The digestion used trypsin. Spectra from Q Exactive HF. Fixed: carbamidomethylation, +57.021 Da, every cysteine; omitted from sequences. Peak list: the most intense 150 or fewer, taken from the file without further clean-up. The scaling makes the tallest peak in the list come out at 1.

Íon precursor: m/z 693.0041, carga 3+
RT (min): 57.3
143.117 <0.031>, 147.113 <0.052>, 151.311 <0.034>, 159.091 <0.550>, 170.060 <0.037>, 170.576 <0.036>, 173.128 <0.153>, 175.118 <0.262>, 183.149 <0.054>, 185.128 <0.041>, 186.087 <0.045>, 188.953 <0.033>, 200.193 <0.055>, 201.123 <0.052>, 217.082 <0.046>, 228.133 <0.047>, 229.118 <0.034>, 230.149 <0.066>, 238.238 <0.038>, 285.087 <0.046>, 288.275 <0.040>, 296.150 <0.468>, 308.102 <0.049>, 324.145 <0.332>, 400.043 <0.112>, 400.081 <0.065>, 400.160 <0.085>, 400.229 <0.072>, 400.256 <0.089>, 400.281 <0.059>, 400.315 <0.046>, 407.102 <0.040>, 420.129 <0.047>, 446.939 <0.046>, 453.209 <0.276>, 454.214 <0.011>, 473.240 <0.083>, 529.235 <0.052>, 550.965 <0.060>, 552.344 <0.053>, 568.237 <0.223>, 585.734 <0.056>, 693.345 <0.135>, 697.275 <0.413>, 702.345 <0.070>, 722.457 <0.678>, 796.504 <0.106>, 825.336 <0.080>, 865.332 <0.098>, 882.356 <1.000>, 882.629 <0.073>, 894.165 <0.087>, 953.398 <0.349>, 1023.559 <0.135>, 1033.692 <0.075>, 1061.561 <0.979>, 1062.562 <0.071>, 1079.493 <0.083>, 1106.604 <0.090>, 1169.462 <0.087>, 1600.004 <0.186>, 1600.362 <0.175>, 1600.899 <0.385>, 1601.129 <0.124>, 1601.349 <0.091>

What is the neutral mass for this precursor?
M = (m/z − 1.00728) × 3 = 2075.990 Da.

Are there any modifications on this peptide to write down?
Modifications to report: none.

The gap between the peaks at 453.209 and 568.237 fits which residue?
The gap is 115.028, which matches aspartate (D), residue mass 115.027.

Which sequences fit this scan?
1. KPVNLGLWDTAGQEDYDR, very strong, 99%

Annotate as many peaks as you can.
[(175.118, "y1"), (453.209, "y3"), (568.237, "y4"), (697.275, "y5"), (825.336, "y6"), (882.356, "y7"), (953.398, "y8"), (1169.462, "y10"), (552.344, "b5"), (722.457, "b7"), (1023.559, "b9"), (865.332, "y7-NH3"), (1106.604, "b10-H2O"), (186.087, "internal GQ"), (217.082, "internal DT"), (228.133, "internal NL"), (159.091, "imm(W)"), (454.214, "y3+i")]

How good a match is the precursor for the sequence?
The computed m/z is 693.0044; the error is therefore -0.4 ppm.

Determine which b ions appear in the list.
b5, b7 and b9.